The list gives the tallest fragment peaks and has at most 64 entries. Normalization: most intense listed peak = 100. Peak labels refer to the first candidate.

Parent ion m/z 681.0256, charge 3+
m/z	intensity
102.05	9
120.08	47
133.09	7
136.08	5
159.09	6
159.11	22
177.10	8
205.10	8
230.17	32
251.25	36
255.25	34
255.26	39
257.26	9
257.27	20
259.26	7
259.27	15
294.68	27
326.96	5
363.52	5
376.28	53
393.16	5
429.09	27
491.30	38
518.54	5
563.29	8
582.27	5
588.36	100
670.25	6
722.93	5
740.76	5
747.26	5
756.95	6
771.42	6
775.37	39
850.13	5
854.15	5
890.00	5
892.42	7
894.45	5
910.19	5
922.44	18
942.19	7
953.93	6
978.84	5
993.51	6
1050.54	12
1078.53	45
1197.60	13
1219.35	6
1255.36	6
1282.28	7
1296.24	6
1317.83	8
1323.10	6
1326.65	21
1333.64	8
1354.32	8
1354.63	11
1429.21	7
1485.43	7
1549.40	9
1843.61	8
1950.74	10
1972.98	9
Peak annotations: 376.28: y1, 491.30: y2, 588.36: y3, 294.68: y3(2+), 563.29: b5, 775.37: b7, 922.44: b8, 1078.53: b10, 159.11: a2, 894.45: a8, 1050.54: a10, 177.10: internal GF-CO, 205.10: internal GF, 102.05: imm. E, 120.08: imm. F, 136.08: imm. Y, 230.17: whole tag
Leading candidate: SVGYRPDFVGFEVPDK(+229.16)
Reliability: almost certain
Modifications: a TMT 6/10/11-plex tag on K16; Calculated monoisotopic mass: 2040.0519 Da; Precursor error: +1.5 ppm; Share of listed intensity explained: 51%

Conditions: Biological source: Cyprinodon variegatus. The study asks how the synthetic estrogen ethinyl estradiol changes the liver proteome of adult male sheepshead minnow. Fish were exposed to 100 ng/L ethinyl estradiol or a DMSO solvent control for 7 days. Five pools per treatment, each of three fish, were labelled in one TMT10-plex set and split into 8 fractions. Experimental condition: run type: fraction series; material: liver; sex: male; TMT mix: 5 ethinyl estradiol 100 ng/L pools and 5 solvent control (DMSO) pools; time: 7 days exposure. Digest: trypsin. The instrument used was LTQ Orbitrap Elite.